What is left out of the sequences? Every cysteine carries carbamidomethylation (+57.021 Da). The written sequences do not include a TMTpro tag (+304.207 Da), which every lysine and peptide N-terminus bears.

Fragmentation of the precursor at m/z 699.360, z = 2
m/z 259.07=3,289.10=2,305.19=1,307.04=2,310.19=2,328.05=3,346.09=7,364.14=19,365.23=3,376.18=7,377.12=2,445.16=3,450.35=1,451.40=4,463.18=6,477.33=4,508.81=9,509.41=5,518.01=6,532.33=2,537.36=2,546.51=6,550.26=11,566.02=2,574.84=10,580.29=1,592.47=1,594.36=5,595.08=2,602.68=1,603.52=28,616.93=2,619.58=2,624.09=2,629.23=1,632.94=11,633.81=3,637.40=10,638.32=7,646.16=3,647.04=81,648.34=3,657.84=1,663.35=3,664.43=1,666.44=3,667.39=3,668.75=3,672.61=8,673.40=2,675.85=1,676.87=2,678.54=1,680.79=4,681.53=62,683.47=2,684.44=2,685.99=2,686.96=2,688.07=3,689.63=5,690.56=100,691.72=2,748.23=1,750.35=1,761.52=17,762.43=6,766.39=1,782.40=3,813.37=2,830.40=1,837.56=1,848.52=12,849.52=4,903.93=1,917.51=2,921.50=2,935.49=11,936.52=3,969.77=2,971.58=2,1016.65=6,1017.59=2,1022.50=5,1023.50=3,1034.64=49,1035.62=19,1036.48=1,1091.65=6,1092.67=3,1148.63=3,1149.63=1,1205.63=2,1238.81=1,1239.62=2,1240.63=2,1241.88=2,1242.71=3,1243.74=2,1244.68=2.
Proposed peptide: ATGGGLSSVGGGSS
Confidence: 99%
Modified residues: only the fixed ones; Formula: C50[13C]7H97N15[15N]2O23; Monoisotopic mass: 1396.7119 Da; Intensity explained: 48%; Backbone bonds with an ion: 10 of 13; Protein: Keratin, type II cytoskeletal 6B (KRT6B, P04259); Position in protein: 534-547; Taxon: Homo sapiens; Measured neutral mass: 1396.705 Da; Order not shown by the fragments: none
What each peak is: y_5-18 (346.09), y_5 (364.14), y_5 M+1 (365.23), b_1 (376.18), b_1 M+1 (377.12), y_6-18 (445.16), y_6 (463.18), b_2 (477.33), y_7 (550.26), y_8 (637.40), b_5 (648.34), precursor-18^2 (690.56), b_6 (761.52), b_6 M+1 (762.43), b_7 (848.52), b_7 M+1 (849.52), b_8-18 (917.51), y_12 (921.50), b_8 (935.49), b_8 M+1 (936.52), b_9-18 (1016.65), b_9-18 M+1 (1017.59), y_13 (1022.50), y_13 M+1 (1023.50), b_9 (1034.64), b_9 M+1 (1035.62), b_10 (1091.65), b_10 M+1 (1092.67), b_11 (1148.63), b_11 M+1 (1149.63), b_12 (1205.63)

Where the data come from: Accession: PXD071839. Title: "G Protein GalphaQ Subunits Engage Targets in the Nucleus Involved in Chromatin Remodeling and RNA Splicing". Organism: Homo sapiens. Proteolysis was carried out with trypsin. Fragmentation: CID; instrument: Orbitrap Fusion. Fragment m/z values are accurate only to about 0.5.